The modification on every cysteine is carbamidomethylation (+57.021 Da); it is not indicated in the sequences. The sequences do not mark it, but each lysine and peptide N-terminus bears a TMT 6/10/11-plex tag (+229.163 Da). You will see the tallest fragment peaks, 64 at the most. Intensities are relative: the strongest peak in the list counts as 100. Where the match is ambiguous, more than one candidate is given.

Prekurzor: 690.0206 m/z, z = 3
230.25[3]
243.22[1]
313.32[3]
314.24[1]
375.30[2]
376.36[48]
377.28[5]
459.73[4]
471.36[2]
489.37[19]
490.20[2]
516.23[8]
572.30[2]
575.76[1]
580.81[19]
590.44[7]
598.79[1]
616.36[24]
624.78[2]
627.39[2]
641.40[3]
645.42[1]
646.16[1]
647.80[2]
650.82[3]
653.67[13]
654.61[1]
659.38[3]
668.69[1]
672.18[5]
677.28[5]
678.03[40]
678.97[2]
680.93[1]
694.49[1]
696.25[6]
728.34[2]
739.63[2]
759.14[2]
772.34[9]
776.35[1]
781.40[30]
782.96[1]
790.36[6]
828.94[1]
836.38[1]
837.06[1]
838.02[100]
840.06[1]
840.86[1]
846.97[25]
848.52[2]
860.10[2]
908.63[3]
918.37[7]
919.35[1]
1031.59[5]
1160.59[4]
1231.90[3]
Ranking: {"QECEAALEACSTLK": "99%"}
Chemical formula: C80[13C]8H148N20[15N]2O30S2; Theoretical neutral mass: 2067.0382 Da; Error: +0.8 ppm; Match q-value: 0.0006; Species: Paratrimastix pyriformis; Residues whose order the peaks leave open: Q1-A6
Labelled peaks:
376.36 → y(1)
377.28 → y(1) M+1
471.36 → y(2)-H2O
489.37 → y(2)
490.20 → y(2) M+1
516.23 → b(7)^2
580.81 → b(8)^2
590.44 → y(3)
616.36 → b(9)^2
659.38 → y(4)-H2O
677.28 → y(4)
696.25 → b(10)^2
781.40 → b(12)-H2O^2
790.36 → b(12)^2
838.02 → b(13)-H2O^2
846.97 → b(13)^2 or y(13)-H2O^2
908.63 → y(6)
918.37 → b(6)
919.35 → b(6) M+1
1031.59 → b(7)
1160.59 → b(8)

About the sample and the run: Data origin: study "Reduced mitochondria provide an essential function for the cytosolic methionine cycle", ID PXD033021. The sample is from Paratrimastix pyriformis. Recorded for this sample: material: cells; tmt channels: differential centrifugation subcellular fractions (LOPIT). Cleavage enzyme: trypsin. The spectra come from Orbitrap Fusion, and fragmentation was by CID. Fragment masses are of low resolution, good to about 0.5 m/z.